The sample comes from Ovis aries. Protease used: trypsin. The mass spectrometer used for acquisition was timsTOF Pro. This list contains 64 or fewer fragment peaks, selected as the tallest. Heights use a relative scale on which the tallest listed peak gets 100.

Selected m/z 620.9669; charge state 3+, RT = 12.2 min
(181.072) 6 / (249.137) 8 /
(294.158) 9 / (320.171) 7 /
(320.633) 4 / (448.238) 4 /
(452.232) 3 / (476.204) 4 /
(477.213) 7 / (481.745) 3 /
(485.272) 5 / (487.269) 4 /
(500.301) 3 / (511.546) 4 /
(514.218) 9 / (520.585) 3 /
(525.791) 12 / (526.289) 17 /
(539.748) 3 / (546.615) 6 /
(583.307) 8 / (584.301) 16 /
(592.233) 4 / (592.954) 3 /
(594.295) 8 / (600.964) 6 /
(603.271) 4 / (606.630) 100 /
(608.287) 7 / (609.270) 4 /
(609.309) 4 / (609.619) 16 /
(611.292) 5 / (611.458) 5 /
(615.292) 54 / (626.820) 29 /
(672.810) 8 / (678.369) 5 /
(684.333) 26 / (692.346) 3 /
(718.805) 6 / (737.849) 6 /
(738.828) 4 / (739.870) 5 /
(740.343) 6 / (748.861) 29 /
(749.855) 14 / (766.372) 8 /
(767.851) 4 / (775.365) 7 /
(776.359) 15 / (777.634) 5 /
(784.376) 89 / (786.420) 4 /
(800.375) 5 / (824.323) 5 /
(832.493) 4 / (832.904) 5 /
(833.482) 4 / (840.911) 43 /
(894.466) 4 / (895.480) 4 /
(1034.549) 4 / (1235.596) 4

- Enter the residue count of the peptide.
  A total of 15 residues.

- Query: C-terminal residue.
  That is arginine (R).

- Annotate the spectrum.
  766.37 [y6], 894.47 [y7], 525.79 [y8(2+)], 583.31 [y9(2+)], 626.82 [y10(2+)], 684.33 [y11(2+)], 748.86 [y12(2+)], 784.38 [y13(2+)], 840.91 [y14(2+)], 181.07 [b1], 294.16 [b2], 609.27 [b5], 1235.60 [y10-17], 740.34 [y12-17(2+)], 775.37 [y13-18(2+)], 539.75 [b9-17(2+)], 615.29 [prec-17(3+)]

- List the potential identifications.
  (carb)-HIAEDSDRKYEEVAR, fairly confident, 85%

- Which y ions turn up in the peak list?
  y6, y7, y8, y9, y10, y11, y12, y13 and y14.

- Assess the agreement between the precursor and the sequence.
  That is an error of +1.4 ppm, since the calculated m/z is 620.9660.